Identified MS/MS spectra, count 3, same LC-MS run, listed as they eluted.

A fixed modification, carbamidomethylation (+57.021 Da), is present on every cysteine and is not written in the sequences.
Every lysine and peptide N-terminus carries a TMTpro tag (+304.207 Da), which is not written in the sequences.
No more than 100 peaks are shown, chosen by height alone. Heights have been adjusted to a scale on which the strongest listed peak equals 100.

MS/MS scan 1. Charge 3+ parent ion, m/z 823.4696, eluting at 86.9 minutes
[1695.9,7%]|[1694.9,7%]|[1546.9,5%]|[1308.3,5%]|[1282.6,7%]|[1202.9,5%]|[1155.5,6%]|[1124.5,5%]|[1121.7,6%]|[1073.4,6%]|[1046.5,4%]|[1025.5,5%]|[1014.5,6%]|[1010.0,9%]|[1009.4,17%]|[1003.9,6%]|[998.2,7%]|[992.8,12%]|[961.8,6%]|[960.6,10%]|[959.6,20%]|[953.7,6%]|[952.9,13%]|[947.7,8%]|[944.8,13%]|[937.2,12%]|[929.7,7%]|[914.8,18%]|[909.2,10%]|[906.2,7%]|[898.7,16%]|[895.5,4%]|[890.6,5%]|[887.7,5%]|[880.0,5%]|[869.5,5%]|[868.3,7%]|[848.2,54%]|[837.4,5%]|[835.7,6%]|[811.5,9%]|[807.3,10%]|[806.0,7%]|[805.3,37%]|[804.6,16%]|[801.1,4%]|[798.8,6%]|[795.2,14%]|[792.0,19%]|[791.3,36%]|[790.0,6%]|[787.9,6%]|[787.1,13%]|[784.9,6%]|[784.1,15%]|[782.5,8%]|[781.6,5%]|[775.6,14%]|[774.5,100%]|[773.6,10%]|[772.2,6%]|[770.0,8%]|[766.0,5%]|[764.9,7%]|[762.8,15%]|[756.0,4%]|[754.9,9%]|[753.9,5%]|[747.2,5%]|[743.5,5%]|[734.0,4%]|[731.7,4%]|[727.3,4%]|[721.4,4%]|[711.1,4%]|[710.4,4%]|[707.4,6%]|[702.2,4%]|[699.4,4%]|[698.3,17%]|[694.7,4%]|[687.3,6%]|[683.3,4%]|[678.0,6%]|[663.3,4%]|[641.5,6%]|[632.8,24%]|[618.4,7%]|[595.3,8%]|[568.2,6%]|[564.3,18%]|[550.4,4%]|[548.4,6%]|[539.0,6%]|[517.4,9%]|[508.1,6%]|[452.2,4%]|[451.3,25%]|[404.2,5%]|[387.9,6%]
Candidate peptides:
1. VLTSGCDSSALEGLPLIK (0.99)
Peak labels:
- y4+, 774.5
- b14++, 848.2
- b13++, 791.3
- y1+, 451.3
- b10-H2O++, 632.8
- y2+, 564.3
- b11++, 698.3
- b12++, 762.8
- y4+ M+1, 775.6
- b16++, 952.9
- y6+, 944.8
- b17++, 1010.0
- b2+, 517.4
- b13-H2O++, 782.5
- b10+, 1282.6
- b14+, 1694.9
- b3+, 618.4
- b14+ M+1, 1695.9
- b8+, 1124.5
- b1+, 404.2
- y12+, 1546.9
- y1+ M+1, 452.2

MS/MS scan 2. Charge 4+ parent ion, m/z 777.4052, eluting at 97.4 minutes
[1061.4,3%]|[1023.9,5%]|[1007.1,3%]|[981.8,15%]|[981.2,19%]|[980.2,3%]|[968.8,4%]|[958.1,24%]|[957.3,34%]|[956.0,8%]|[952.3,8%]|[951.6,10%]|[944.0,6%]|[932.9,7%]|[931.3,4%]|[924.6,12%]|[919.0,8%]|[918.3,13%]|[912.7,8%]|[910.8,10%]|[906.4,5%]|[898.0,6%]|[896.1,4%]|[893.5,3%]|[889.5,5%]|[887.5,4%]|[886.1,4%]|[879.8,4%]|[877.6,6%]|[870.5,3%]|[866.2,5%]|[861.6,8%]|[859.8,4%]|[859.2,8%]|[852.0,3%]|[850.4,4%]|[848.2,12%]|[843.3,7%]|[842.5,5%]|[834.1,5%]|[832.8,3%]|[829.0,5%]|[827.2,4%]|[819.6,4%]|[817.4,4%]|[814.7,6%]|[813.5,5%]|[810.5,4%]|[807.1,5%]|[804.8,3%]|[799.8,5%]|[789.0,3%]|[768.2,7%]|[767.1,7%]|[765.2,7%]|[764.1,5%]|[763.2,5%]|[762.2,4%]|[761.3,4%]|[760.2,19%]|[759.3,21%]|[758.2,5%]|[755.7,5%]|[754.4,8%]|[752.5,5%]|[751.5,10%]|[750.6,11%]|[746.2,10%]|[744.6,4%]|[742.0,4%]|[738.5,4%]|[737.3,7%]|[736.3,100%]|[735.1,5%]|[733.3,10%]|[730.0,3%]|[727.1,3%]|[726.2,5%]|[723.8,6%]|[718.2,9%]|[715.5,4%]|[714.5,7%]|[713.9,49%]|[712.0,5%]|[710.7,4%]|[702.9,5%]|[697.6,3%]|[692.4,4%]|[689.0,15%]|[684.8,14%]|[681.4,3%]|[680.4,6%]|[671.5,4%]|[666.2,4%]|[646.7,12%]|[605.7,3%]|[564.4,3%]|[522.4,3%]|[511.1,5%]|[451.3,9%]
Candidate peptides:
1. NEPYLEAACNDVDRWPAPVPGK (0.90)
Peak labels:
- y10++, 713.9
- y7-H2O+, 951.6
- y1+, 451.3

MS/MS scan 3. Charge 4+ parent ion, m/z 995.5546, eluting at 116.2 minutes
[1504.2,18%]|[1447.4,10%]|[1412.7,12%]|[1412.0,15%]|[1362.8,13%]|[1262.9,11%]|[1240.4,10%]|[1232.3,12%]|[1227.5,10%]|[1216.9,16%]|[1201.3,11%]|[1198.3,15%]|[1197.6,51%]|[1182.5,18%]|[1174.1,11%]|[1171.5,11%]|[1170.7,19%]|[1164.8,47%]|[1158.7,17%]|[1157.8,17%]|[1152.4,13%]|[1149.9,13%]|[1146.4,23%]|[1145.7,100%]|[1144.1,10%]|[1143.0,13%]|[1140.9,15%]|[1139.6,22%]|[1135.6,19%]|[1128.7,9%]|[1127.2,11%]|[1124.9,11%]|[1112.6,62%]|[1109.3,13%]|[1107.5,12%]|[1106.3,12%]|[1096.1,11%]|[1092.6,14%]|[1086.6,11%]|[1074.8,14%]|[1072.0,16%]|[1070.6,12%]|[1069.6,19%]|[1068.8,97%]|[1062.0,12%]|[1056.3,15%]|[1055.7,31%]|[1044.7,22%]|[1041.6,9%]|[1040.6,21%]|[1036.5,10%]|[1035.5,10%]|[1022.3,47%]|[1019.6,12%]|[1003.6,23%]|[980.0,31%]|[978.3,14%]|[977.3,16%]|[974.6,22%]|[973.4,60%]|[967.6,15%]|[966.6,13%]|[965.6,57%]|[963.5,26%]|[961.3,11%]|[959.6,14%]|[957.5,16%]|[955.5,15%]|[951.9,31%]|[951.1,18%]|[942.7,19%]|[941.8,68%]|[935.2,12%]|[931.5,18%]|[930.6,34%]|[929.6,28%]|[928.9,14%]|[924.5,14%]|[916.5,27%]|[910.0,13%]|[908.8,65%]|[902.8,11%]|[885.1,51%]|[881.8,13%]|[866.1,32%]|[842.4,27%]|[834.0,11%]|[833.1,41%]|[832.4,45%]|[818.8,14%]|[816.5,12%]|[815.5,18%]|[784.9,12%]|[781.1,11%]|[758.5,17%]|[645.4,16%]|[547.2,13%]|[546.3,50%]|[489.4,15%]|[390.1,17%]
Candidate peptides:
1. HLGTFLAPSCQFPVLPQAALAAGAVALGTGLVGVGASR (0.99)
Peak labels:
- y11+, 973.4
- y6+, 546.3
- b12++, 832.4
- b14++, 930.6
- b5-H2O+, 842.4
- y10+, 916.5
- y13-H2O+, 1139.6
- b7+, 1044.7
- b19++, 1170.7
- y9+, 815.5
- y32++ or b27++, 1504.2
- y8+, 758.5
- y13+, 1157.8
- y4+, 390.1
- y7+, 645.4
- b25++, 1412.0
- y6+ M+1, 547.2
- y9+ M+1, 816.5
- y27++, 1232.3
- y12+, 1086.6
- b21++, 1262.9
- b16++, 1035.5
- b26++, 1447.4

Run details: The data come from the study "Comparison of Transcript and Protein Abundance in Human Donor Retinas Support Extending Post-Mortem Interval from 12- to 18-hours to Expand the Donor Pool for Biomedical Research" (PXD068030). Organism(s): Homo sapiens. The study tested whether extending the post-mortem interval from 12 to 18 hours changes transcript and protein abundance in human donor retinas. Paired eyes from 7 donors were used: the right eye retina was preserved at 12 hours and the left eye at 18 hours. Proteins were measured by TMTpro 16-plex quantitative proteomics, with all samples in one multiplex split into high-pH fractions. Sample conditions: material: retina (macular punch inferior to fovea); mixed in multiplex: post-mortem interval 12 h and 18 h, 7 donors; fraction: high pH fraction 90% acetonitrile. Peptides were produced with trypsin as the protease. The measurements used Orbitrap Eclipse as the mass spectrometer and CID for fragmentation. Fragment m/z values are accurate only to about 0.5.